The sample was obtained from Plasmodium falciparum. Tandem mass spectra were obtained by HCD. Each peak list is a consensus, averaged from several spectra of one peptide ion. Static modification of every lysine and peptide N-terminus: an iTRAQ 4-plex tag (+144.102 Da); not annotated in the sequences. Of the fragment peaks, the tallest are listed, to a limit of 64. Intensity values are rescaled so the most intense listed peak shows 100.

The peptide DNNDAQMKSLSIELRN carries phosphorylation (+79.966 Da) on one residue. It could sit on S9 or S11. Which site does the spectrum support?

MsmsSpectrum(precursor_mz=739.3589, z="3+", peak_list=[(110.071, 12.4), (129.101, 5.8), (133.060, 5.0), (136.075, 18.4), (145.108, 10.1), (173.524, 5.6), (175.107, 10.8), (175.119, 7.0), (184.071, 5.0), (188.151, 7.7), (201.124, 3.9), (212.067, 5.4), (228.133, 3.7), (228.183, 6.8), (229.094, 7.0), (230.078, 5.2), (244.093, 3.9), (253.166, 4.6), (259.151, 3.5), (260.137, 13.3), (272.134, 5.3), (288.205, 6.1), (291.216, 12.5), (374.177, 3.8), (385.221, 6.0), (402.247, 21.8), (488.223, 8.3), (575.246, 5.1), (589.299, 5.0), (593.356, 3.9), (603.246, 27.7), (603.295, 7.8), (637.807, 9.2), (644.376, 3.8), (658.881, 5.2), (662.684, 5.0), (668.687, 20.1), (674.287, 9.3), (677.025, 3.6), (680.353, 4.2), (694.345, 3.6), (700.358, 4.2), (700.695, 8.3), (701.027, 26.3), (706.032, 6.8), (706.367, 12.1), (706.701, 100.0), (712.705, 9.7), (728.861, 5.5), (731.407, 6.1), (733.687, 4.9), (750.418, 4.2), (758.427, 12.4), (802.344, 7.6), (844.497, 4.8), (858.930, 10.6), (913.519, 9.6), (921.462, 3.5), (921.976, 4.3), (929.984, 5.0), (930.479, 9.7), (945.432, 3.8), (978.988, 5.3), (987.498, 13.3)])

There is a fit between y6 at 731.407 and y7 at 844.497 and S9, and none between y6 at 731.407 and y7 at 844.497 and S11. The modification sits at S9, so the peptide is DNNDAQMKS[+79.9663]LSIELRN.

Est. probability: 99%
Fragment annotation: 133.060 y1; 402.247 y3; 644.376 y5; 731.407 y6; 844.497 y7; 978.988 y15²⁺; 260.137 b1; 374.177 b2; 488.223 b3; 603.246 b4; 674.287 b5; 802.344 b6; 603.295 b8²⁺; 272.134 y2-NH3; 385.221 y3-NH3; 913.519 y8-H3PO4; 593.356 y9-H3PO4²⁺; 658.881 y10-H3PO4²⁺; 758.427 y12-H3PO4²⁺; 929.984 y15-H3PO4²⁺; 637.807 b9-H3PO4²⁺; 694.345 b10-H3PO4²⁺; 858.930 b13-H3PO4²⁺; 706.701 precursor-H3PO4³⁺; 733.687 precursor-NH3³⁺; 201.124 int(LS); 229.094 int(NN); 230.078 int(ND); 145.108 whole tag; 930.479 y15-H3PO4²⁺ M+1